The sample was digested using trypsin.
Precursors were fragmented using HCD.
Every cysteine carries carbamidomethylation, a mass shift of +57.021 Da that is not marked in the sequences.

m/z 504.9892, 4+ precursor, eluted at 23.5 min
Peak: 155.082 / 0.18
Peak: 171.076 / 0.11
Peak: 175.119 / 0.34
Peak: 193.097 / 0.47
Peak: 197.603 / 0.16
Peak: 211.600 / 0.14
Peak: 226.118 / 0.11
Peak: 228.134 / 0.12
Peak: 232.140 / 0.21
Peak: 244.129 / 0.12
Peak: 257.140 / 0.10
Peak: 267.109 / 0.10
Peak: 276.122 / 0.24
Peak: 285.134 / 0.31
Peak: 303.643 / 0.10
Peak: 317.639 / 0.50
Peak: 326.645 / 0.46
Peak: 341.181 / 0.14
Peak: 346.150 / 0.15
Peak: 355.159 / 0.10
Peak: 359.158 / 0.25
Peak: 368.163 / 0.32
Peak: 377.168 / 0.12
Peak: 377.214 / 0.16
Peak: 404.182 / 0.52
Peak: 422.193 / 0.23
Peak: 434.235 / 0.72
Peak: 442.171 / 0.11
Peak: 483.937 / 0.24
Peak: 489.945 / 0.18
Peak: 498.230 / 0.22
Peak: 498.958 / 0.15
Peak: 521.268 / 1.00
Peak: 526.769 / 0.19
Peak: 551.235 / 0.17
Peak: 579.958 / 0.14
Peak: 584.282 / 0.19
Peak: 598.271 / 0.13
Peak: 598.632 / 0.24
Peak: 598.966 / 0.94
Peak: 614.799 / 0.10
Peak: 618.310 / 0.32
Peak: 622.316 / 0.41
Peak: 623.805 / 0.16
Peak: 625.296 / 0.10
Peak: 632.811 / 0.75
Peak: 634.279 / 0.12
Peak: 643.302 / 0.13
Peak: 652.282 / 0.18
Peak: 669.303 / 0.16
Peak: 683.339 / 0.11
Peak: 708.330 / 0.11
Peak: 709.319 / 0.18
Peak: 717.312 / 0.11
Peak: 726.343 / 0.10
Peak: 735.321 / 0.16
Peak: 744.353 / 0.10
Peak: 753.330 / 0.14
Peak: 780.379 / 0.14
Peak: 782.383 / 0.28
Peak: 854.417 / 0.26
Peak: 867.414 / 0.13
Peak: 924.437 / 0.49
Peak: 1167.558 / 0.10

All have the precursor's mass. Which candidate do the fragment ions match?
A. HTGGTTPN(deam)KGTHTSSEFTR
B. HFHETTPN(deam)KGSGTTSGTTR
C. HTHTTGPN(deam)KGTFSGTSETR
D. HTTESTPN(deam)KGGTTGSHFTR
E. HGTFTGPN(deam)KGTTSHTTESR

HFHETTPN(deam)KGSGTTSGTTR, listed as B. Matched b and y ions stand at 3 for A, 22 for B, 2 for C, 1 for D and 1 for E.

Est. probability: 99%
Annotated peaks:
- 175.119: y1 +R
- 377.214: y3 +TT
- 434.235: y4 +G
- 521.268: y5 +S
- 622.316: y6 +T
- 780.379: y8 +GT
- 867.414: y9 +S
- 924.437: y10 +G
- 526.769: y11++ +K
- 1167.558: y12 +N(deam)
- 584.282: y12++
- 632.811: y13++ +P
- 683.339: y14++ +T
- 285.134: b2 +HF
- 422.193: b3 +H
- 211.600: b3++
- 551.235: b4 +E
- 276.122: b4++
- 652.282: b5 +T
- 326.645: b5++
- 753.330: b6 +T
- 377.168: b6++
- 623.805: y13-H2O++
- 404.182: b3-H2O
- 317.639: b5-H2O++
- 735.321: b6-H2O
- 368.163: b6-H2O++
- 257.140: a2
- 244.129: internal-N(deam)K
- 267.109: internal-HE
- 341.181: internal-PN(deam)K